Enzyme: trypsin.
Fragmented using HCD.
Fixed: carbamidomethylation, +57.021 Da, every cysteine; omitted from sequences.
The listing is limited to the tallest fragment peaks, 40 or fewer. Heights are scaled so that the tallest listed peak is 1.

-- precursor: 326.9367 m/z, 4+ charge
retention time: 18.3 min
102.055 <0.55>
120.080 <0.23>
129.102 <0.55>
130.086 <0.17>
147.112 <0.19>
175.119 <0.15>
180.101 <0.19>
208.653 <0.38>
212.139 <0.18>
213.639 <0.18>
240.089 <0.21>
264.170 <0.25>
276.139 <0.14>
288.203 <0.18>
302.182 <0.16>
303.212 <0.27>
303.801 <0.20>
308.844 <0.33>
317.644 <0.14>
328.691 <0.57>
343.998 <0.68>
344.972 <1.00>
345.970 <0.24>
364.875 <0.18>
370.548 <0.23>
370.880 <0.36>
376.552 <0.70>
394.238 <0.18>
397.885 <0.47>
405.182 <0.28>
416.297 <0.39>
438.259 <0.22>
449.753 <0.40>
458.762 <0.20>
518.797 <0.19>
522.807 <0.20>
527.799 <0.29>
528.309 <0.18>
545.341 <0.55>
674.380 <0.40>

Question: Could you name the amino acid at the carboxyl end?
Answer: K, that is, lysine.

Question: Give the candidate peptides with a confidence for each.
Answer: LM[Oxidation]KELEEIRK
Estimated confidence: high

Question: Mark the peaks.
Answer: 147.112 -> y1, 303.212 -> y2, 416.297 -> y3, 208.653 -> y3++, 545.341 -> y4, 674.380 -> y5, 394.238 -> y6++, 458.762 -> y7++, 522.807 -> y8++, 397.885 -> y9+++, 129.102 -> y1-H2O, 130.086 -> y1-NH3, 528.309 -> y4-NH3, 264.170 -> y4-H2O++, 328.691 -> y5-H2O++, 449.753 -> y7-H2O++, 405.182 -> internal M[Oxidation]KE, 102.055 -> immonium E